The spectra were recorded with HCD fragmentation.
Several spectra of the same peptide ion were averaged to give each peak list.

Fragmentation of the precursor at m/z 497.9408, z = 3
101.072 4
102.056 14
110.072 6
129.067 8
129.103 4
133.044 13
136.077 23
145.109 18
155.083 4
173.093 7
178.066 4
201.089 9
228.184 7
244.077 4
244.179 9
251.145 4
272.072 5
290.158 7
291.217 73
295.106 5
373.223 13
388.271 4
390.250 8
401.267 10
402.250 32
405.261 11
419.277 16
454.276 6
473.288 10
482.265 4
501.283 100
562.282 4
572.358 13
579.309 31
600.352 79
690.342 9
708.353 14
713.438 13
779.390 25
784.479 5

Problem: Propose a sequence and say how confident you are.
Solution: [+144.1021]-VEQVIAEC[+57.0215]QK[+144.1021]
Certainty: confident, 99%
Not ruled out: none found

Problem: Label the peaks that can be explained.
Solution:
501.283 → b3
600.352 → b4
291.217 → y1
402.250 → y2-17
579.309 → y3
779.390 → y5
145.109 → intact tag
419.277 → y2
102.056 → imm(E)
708.353 → y4
373.223 → b2
713.438 → b5
133.044 → imm(C(cam))
572.358 → a4
473.288 → a3
401.267 → y2-18
244.179 → b1
201.089 → internal-AE
690.342 → y4-18
173.093 → internal-AE-28
290.158 → y3(2+)
784.479 → b6
101.072 → imm(Q)
562.282 → y3-17

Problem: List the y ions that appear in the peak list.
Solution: y1, y2, y3, y4 and y5.